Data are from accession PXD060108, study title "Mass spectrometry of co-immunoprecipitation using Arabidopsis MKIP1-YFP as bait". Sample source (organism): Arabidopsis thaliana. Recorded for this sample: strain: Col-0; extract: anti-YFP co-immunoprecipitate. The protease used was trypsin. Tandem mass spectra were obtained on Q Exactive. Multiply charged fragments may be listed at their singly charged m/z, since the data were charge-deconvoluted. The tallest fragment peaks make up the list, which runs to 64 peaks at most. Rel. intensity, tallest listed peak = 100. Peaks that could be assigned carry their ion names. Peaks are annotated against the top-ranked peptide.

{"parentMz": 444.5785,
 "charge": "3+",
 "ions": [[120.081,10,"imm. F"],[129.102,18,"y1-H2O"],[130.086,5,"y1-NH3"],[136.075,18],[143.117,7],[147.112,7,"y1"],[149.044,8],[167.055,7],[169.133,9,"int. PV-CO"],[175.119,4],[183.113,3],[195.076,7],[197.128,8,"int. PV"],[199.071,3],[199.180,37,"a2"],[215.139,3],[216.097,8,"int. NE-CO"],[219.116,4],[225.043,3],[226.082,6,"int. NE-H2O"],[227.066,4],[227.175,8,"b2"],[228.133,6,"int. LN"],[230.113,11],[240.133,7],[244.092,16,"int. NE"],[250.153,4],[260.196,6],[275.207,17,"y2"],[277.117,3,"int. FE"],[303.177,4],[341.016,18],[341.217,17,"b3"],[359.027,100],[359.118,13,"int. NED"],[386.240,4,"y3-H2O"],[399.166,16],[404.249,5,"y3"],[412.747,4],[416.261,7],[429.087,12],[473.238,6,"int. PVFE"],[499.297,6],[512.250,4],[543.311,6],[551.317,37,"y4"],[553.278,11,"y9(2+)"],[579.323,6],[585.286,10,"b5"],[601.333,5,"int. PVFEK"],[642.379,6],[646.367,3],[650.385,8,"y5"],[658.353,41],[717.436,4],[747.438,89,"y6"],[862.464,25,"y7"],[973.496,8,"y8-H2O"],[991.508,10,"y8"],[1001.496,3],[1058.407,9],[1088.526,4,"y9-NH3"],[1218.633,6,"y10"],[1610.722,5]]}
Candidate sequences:
1. LLNEDPVFEKK (prob. 50%)
2. ILNEDPVFEKK (prob. 50%)
These differ only by I and L, which have the same mass.
Observed mass: 1330.714 Da